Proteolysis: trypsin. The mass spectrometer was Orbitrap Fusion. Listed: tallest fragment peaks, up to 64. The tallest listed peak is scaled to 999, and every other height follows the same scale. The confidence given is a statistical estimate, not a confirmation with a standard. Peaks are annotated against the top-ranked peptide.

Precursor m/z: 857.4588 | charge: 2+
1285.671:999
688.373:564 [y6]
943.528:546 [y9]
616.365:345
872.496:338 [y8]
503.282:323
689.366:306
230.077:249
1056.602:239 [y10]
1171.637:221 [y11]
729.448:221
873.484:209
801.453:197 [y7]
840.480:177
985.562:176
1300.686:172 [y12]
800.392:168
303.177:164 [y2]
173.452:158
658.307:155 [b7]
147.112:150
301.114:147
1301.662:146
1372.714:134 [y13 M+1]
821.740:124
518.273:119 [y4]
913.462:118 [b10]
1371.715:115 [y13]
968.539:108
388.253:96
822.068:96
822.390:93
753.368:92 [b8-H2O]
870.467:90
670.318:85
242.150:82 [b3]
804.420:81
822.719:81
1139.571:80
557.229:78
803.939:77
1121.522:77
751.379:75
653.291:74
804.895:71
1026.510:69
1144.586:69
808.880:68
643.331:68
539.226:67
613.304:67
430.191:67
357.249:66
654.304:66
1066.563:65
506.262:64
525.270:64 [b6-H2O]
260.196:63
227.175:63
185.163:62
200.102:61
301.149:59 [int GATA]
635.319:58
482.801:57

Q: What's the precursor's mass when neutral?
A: 1712.903 Da, which is the difference m/z − 1.00728 multiplied by 2.

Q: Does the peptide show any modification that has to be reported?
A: Modifications to report: none.

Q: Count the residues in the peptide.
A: The peptide has 17 residues.

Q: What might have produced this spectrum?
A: IGATAEDIAAIGITNQR (99%)